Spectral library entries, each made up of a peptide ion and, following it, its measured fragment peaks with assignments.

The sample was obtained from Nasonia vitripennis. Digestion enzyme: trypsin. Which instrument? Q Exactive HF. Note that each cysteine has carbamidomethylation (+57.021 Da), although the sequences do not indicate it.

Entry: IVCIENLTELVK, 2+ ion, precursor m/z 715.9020
101.07 6
102.06 7 Imm-E
110.07 8
120.08 46
129.10 29 y1-H2O
130.07 9
130.09 14 y1-NH3
133.04 42 Imm-C(cam)
136.08 33
147.11 32 y1
157.13 5
159.09 7
173.13 12
175.12 15
185.16 100 a2
187.14 5 internal-LT-CO
199.18 9
200.10 7
201.12 9
204.13 6
213.16 40 b2
215.14 11 internal-LT
217.14 7
227.17 6
228.13 5 internal-NL
243.13 8 internal-IE
246.13 60 internal-CI-CO
246.18 11 y2
249.12 8
260.11 13 internal-VC
274.12 22 internal-CI
277.12 10
282.18 16
357.17 6 internal-IEN
359.27 10 y3
373.19 46 b3
403.16 8 internal-CIE
437.23 5
488.31 11 y4
589.36 23 y5
600.81 7 y10-H2O^2+
601.32 7 y10-H2O^2+ isotope
609.82 7 y10^2+
610.33 7 y10^2+ isotope
683.32 6
700.35 7
702.44 12 y6
730.40 11
745.39 5
782.39 6
802.40 6
816.49 26 y7
834.41 5
927.51 6 y8-H2O
928.49 6 y8-NH3
930.48 5
945.52 70 y8
956.46 6
958.50 6
959.50 7
1058.61 40 y9
1072.53 5 b9
1201.61 7 y10-NH3
1218.64 61 y10
Confidence in the match: near certain

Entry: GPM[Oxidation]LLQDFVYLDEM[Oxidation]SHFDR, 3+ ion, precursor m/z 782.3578
175.12 36 y1
235.11 11
238.12 17 b3-CH4SO
242.15 13
244.09 23
263.10 11
268.16 17
272.17 30
290.15 12 y2
302.12 53 b3
357.18 14 internal-LQD
362.17 18 internal-DFV
381.25 16
386.21 11
387.21 31 a4
391.16 22 internal-QDF
415.20 48 b4
437.21 30 y3
464.29 18 b5-CH4SO
494.33 11
497.28 13
500.29 37 a5
528.28 24 b5
553.82 48
571.29 25
574.27 21 y4
583.25 13 y9^2+
610.36 57
661.30 31 y5
664.78 19 y10^2+
666.90 20
686.32 29
714.31 13 y11^2+
726.39 11
744.34 12
771.36 16 b7
801.35 80
808.33 17 y6
839.47 45
845.36 13 y13^2+
868.88 11
873.38 17 y7-CH4SO
900.88 22 y14-NH3^2+
909.39 14 y14^2+
914.43 100
918.44 12 b8
937.38 29 y7
965.93 18 y15^2+
988.41 35 y8-CH4SO
993.56 16
1013.50 58
1017.51 14 b9
1022.47 14 y16^2+
1052.41 63 y8
1101.49 31 y9-CH4SO
1106.63 36
1126.59 26
1165.49 50 y9
1219.72 24
1264.56 43 y10-CH4SO
1328.55 80 y10
1363.63 12 y11-CH4SO
1427.63 20 y11
1689.73 11 y13
Confidence in the match: near certain

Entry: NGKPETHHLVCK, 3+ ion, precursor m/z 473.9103
110.07 28 Imm-H
120.08 5
129.10 100 y1-H2O
130.09 15 y1-NH3
133.04 6 Imm-C(cam)
136.08 13
147.11 23 y1
175.12 9
186.12 15 internal-GK
196.11 11
199.11 3 internal-PE-CO
215.14 16
227.10 7 internal-PE
238.12 17
239.11 3 internal-TH
243.13 10
265.13 7
266.11 3
267.11 3
282.16 5 b3-H2O
283.14 16 b3-NH3
289.13 3 y2-H2O
307.14 26 y2
328.15 3 internal-PET
328.68 16 y5^2+
352.67 27
380.19 5 b4-NH3
397.21 7 b4
406.21 11 y3
408.19 6
410.17 8
410.75 3
417.19 6
437.22 7
442.75 3
447.74 3 y7^2+
465.21 3
465.71 5
468.23 3 precursor-NH3^3+
507.76 3 b9^2+
512.25 3 y8^2+
519.30 13 y4
543.25 5
551.78 7 y9-H2O^2+
560.78 72 y9^2+
567.28 11
602.26 6 internal-PETHH
653.34 3 y11^2+
653.84 5 y11^2+ isotope
656.35 16 y5
658.34 3
686.36 6
692.41 9
704.34 30
715.36 6 internal-PETHHL
716.35 3
764.37 6 b7
814.42 9
815.41 6
817.42 7
819.34 3
820.50 7
833.38 9
894.46 7 y7
Confidence in the match: near certain